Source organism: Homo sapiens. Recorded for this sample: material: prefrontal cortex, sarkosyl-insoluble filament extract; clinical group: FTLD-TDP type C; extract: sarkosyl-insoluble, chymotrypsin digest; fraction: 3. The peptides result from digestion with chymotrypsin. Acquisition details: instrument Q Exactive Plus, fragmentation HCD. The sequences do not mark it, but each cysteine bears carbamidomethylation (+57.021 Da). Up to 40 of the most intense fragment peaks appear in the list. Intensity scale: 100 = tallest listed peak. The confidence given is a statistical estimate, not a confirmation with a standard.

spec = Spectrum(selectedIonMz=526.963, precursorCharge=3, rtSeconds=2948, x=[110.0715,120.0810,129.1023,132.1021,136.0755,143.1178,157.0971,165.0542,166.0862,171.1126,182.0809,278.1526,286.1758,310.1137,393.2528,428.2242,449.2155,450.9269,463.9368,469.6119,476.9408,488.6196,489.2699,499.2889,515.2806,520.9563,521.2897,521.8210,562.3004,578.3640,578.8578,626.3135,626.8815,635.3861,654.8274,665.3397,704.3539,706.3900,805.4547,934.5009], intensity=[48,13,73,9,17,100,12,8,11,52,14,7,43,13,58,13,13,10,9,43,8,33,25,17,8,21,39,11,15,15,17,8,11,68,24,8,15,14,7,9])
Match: DGHNLKELRERVL
Match probability: 0.99
Could also be: none in contention
PTMs: none
Chemical formula: C67H115N23O21
Theoretical neutral mass: 1577.8638 Da
Bond coverage: 8 of 12
Observed mass: 1577.867 Da
Interpreted peaks:
132.1021  y1
393.2528  y6(2+)
521.8210  y8(2+)
578.3640  y9(2+)
635.3861  y10(2+)
469.6119  y11(3+)
488.6196  y12(3+)
310.1137  b3
665.3397  b6
499.2889  y4-17
520.9563  parent-18(3+)
521.2897  parent-17(3+)
110.0715  Imm-H